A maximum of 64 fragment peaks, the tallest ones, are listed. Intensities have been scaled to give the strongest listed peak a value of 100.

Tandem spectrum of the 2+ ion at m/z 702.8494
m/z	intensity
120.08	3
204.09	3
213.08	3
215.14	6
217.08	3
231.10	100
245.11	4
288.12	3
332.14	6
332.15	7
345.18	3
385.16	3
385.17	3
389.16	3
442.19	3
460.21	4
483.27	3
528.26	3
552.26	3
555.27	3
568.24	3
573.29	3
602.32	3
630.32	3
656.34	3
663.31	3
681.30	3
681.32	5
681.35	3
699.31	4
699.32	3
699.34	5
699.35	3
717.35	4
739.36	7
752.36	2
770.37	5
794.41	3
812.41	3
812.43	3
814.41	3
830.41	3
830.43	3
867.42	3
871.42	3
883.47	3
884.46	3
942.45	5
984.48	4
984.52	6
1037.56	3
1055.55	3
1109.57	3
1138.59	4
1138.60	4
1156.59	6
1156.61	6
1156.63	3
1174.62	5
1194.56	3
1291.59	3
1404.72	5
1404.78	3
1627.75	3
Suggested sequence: ITTDAAGSIATATPD (0.99)
Elemental formula: C58H97N15O25; Theoretical neutral mass: 1403.6780 Da; Backbone bonds with an ion: 8 of 14; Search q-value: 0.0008; Order not fixed by the main ion series: T3-A6, A10-A12, P14-D15
Peaks accounted for:
ion	m/z
y2-H2O	213.08
b2	215.14
int(TD)	217.08
y2	231.10
int(TDA)	288.12
y3	332.14
int(ATAT)	345.18
y4-H2O	385.17
b6-H2O	555.27
b6	573.29
a7	602.32
b7	630.32
b8-H2O	699.34
b8	717.35
b9-H2O	812.41
y9-H2O	814.41
b9	830.43
b11-H2O	984.48
b12-H2O	1055.55
b13-H2O	1156.59
b13	1174.62
y14	1291.59

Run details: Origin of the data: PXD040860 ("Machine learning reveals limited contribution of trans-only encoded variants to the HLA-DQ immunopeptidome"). The sample was prepared from Homo sapiens. The sample: run type: fraction series; strain: IHW09090; material: HLA-homozygous B lymphoblastoid cells; medium: RPMI with 15% fetal bovine serum and sodium pyruvate; extract: HLA-DQ-bound peptides (SPVL3 antibody affinity eluate); fraction: RP-HPLC fraction 18. Peptides analyzed as is, no protease digest. Instrument for these spectra: TripleTOF 5600.